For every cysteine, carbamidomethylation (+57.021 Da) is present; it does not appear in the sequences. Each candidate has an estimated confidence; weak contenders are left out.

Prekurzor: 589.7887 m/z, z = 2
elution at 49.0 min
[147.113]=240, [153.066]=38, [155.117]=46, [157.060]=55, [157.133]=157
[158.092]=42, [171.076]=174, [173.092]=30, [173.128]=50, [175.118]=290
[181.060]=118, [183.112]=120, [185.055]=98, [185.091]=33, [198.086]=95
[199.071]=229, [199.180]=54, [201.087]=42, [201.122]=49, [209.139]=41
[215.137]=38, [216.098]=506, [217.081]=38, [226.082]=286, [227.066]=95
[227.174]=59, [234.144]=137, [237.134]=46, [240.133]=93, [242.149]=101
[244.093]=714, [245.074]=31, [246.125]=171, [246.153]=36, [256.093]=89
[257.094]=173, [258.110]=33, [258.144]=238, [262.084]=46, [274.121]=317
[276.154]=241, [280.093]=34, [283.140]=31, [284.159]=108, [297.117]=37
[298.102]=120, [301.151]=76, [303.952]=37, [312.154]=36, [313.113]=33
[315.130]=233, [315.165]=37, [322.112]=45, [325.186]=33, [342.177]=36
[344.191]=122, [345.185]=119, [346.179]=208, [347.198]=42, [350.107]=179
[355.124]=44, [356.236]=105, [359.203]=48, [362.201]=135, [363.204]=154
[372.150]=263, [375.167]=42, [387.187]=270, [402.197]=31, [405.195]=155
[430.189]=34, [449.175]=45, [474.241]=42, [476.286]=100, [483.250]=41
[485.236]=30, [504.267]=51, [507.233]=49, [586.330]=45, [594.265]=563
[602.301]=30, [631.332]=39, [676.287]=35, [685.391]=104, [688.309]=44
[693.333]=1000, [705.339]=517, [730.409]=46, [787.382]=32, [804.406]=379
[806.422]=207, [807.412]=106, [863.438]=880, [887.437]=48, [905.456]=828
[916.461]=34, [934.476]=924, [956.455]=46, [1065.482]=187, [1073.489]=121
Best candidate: LCTVNSVEEK - 0.99
Mass error: -1.7 ppm
Share of listed intensity explained: 27%
Ion assignments:
* 147.113 = y1
* 276.154 = y2
* 405.195 = y3
* 504.267 = y4
* 705.339 = y6
* 804.406 = y7
* 905.456 = y8
* 1065.482 = y9
* 274.121 = b2
* 375.167 = b3
* 474.241 = b4
* 258.144 = y2-H2O
* 387.187 = y3-H2O
* 688.309 = y6-NH3
* 787.382 = y7-NH3
* 887.437 = y8-H2O
* 246.125 = a2
* 283.140 = internal VNS-H2O
* 301.151 = internal VNS
* 315.165 = internal TVN
* 402.197 = internal TVNS
* 430.189 = internal NSVE
Another precursor seems to contribute: NEAGIVSCTAR, charge 2, m/z 589.29; its peaks: y1 175.118, b2 244.093, y2 246.153, b3 315.130, b4 372.150, b5 485.236, y4 507.233, y5 594.265, y6 693.333, y7 806.422, y8 863.438, y9 934.476

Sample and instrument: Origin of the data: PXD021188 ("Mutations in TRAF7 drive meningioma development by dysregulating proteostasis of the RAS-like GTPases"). The sample was prepared from Homo sapiens. The enzyme used for digestion was trypsin. The instrument was Q Exactive HF.